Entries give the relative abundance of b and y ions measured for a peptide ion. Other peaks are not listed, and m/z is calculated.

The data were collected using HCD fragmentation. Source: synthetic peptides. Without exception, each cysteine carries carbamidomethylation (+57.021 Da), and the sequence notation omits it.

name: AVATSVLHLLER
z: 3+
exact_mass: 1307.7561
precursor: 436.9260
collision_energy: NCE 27
mz_array: [171.113, 175.119, 242.150, 304.162, 334.198, 390.740, 417.246, 440.274, 483.790, 530.330, 534.314, 569.833, 619.367, 667.389, 780.473, 879.541, 966.573]
intensity_array: [330, 70, 30, 40, 110, 120, 90, 80, 280, 180, 330, 1000, 30, 400, 290, 60, 120]
annotation: ["b2", "y1", "b3", "y2", "y5²⁺", "y6²⁺", "y3", "y7²⁺", "y8²⁺", "y4", "y9²⁺", "y10²⁺", "y11²⁺", "y5", "y6", "y7", "y8"]

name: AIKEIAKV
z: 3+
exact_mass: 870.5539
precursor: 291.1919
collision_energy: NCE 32
mz_array: [118.086, 185.128, 246.181, 313.223, 317.218, 344.224, 430.302, 442.266, 559.345, 687.440]
intensity_array: [360, 200, 1000, 40, 770, 90, 220, 770, 210, 170]
annotation: ["y1", "b2", "y2", "b3", "y3", "y6²⁺", "y4", "b4", "y5", "y6"]

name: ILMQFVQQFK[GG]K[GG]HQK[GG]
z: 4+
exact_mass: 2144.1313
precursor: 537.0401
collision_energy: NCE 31
mz_array: [227.175, 261.156, 358.216, 389.214, 486.274, 504.939, 505.778, 526.273, 553.962, 579.312, 586.315, 596.648, 633.343, 640.328, 643.342, 678.023, 707.371, 756.905, 768.411, 830.439, 860.470, 894.469, 959.989, 1010.549, 1157.617, 1285.676]
intensity_array: [660, 200, 50, 130, 190, 20, 130, 200, 20, 270, 20, 20, 260, 100, 170, 20, 250, 430, 190, 1000, 60, 310, 140, 110, 90, 30]
annotation: ["b2", "y1", "b3", "y2", "b4", "y9³⁺", "y5²⁺", "y3", "y10³⁺", "y6²⁺", "b12³⁺", "y11³⁺", "b5", "y12³⁺", "y7²⁺", "y13³⁺", "y8²⁺", "y9²⁺", "y4", "y10²⁺", "b7", "y11²⁺", "y12²⁺", "y5", "y6", "y7"]